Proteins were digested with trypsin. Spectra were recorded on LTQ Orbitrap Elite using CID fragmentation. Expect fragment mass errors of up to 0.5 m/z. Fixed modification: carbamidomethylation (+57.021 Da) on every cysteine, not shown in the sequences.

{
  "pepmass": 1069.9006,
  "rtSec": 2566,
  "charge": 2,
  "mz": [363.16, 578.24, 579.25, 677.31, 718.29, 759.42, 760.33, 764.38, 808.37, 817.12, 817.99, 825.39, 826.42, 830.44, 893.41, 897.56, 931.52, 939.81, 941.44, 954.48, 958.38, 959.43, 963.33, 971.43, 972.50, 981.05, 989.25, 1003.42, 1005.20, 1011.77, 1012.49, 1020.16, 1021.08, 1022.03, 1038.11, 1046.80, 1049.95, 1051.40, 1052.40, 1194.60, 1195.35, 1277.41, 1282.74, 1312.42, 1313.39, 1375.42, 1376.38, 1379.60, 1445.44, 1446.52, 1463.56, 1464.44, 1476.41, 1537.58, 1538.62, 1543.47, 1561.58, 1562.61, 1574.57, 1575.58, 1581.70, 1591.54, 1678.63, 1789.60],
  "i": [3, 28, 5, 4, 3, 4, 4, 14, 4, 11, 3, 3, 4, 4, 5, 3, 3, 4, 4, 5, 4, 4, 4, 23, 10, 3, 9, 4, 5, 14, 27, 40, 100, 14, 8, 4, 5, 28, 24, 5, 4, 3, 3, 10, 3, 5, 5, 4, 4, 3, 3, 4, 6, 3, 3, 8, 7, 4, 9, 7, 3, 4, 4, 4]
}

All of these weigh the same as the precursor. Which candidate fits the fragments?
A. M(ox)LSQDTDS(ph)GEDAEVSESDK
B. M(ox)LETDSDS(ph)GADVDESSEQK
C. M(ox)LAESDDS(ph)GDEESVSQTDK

Option C, M(ox)LAESDDS(ph)GDEESVSQTDK. Matched ions (b and y): 2 for A, 5 for B and 13 for C.

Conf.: 0.90
Runners-up: M(ox)LAES(ph)DDSGDEESVSQTDK, probability 0.05
Peak annotations under the best match: 363.16 y3 +TDK, 578.24 y5 +SQ, 677.31 y6 +V, 764.38 y7 +S, 893.41 y8 +E, 1194.60 y11 +GDE, 1591.54 y14 +DDS(ph), 939.81 y17^2+ +AES, 1375.42 b12, 1561.58 b14 +SV, 1574.57 y14-NH3, 1789.60 y16-H2O, 760.33 b7-H2O, 1277.41 b12-H3PO4, 1445.44 b13-NH3, 1463.56 b14-H3PO4, 1543.47 b14-H2O, 1021.08 p-H3PO4^2+, 579.25 y5 13C, 1376.38 b12 13C, 1446.52 b13-NH3 13C, 1464.44 b14-H3PO4 13C, 1562.61 b14 13C, 1575.58 y14-NH3 13C